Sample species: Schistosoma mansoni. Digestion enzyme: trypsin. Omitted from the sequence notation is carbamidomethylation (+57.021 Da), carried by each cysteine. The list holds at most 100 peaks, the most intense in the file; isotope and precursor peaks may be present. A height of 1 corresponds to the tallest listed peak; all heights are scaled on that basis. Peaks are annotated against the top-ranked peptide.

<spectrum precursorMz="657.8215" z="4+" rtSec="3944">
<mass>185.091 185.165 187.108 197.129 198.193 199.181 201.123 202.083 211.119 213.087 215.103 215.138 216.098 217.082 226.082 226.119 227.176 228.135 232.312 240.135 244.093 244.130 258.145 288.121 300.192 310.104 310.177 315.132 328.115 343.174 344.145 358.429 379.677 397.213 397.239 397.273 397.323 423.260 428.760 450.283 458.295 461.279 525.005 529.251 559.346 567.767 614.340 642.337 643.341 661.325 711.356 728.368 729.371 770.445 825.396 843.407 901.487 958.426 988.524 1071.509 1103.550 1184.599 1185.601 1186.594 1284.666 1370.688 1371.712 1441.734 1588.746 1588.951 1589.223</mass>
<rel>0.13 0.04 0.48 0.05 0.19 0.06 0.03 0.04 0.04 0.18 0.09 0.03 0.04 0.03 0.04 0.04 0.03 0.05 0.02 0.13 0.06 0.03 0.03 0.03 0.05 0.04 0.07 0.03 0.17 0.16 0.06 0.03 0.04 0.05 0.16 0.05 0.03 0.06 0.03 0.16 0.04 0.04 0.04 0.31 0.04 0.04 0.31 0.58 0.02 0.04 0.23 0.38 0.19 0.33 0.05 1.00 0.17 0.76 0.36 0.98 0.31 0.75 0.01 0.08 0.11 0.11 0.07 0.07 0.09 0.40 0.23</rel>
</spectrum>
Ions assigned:
y3: 450.283
y5: 728.368
y7: 958.426
y8: 1071.509
y9: 1184.599
y11: 1370.688
y12: 1441.734
b3: 343.174
b4: 529.251
b5: 642.337
b7: 843.407
b2-NH3: 211.119
b6-H2O: 711.356
b7-H2O: 825.396
a5: 614.340
int(SV): 187.108
int(LL-CO): 199.181
int(LS): 201.123
int(SN): 202.083
int(NT): 216.098
int(NE-H2O): 226.082
int(LL): 227.176
int(ASV-H2O): 240.135
int(NE): 244.093
int(ASV): 258.145
int(EAS): 288.121
int(SVL): 300.192
int(NEA): 315.132
int(LDD): 344.145
b5+i: 643.341
y5+i: 729.371
y9+i: 1185.601
What it could be: {"ARDWLSNTNEASVLLDDYDRFK": "99%"}
Cleavages seen: 11 of 21
Precursor neutral mass: 2627.257 Da
Likely also present: DPDSMSFLLYK, 2+, precursor 658.32. Ions: b2 213.087, y2 310.177, b3 328.115, y3 423.260, y6 770.445, y7 901.487, y9 1103.550